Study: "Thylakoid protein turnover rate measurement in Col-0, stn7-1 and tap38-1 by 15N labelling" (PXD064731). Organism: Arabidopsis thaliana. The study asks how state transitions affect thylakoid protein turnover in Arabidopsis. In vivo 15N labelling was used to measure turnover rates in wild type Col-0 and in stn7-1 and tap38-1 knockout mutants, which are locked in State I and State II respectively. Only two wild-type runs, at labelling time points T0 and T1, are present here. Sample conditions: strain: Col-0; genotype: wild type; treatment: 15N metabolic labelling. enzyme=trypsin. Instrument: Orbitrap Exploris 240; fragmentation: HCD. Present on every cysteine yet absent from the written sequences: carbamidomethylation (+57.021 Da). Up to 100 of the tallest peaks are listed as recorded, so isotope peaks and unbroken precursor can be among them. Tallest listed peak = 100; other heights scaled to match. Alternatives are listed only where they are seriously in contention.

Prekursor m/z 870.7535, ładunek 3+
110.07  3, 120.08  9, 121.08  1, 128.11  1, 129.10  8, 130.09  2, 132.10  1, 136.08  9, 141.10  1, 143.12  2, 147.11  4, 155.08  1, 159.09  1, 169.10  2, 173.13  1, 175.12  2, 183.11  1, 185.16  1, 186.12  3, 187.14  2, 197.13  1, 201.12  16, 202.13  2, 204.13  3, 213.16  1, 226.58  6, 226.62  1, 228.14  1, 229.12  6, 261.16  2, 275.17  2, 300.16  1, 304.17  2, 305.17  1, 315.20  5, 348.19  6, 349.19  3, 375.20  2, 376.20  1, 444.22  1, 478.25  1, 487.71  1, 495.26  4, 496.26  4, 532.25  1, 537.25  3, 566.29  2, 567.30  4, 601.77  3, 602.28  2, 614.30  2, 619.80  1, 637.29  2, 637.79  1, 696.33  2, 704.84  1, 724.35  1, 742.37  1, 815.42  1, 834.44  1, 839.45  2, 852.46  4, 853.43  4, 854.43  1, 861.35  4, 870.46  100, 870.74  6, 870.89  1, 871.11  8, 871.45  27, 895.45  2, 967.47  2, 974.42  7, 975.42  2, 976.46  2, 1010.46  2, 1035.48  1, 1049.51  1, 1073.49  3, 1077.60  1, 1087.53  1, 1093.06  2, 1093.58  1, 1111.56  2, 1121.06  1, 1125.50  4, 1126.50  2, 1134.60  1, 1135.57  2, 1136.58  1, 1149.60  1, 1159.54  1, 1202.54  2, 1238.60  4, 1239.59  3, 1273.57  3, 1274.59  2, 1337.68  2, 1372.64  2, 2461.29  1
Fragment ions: nothing assigned
Putative IDs: no confident match